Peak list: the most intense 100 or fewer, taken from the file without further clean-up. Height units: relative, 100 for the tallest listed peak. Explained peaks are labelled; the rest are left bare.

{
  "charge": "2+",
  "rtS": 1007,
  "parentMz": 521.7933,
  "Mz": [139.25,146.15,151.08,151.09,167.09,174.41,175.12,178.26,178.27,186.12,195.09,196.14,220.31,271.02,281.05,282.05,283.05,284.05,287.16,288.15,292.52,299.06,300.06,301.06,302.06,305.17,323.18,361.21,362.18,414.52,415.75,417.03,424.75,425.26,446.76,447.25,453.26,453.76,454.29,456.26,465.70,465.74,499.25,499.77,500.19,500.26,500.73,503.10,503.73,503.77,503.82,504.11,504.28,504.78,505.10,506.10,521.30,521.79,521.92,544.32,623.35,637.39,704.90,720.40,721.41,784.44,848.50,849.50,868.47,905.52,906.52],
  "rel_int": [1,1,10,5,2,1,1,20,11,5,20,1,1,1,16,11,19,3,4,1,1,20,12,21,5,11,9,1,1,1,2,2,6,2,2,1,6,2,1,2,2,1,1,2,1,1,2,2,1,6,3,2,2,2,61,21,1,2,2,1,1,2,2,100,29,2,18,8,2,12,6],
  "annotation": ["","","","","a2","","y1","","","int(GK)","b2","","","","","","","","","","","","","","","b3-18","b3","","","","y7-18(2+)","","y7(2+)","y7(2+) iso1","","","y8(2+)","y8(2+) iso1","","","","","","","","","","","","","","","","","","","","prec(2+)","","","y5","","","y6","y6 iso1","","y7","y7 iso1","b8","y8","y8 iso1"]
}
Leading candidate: HGKPSVVYR
Est. probability: 99%
Modifications: none | Precursor mass error: +0.1 ppm | Share of listed intensity explained: 45% | Bonds covered: 5 of 8 | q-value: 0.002 | From protein: Protein RER1 (RER1, O15258) | Location: 12-20 | Taxon: Homo sapiens | Measured neutral mass: 1041.572 Da

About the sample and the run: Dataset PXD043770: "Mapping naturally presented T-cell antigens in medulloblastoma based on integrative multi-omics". Derived from Homo sapiens. The sample: material: brain tumor tissue; clinical group: medulloblastoma; extract: HLA class I immunoprecipitation (W6/32). Prep note: protease digestion skipped. Instrument used: Orbitrap Fusion Lumos. Fragmentation used: CID.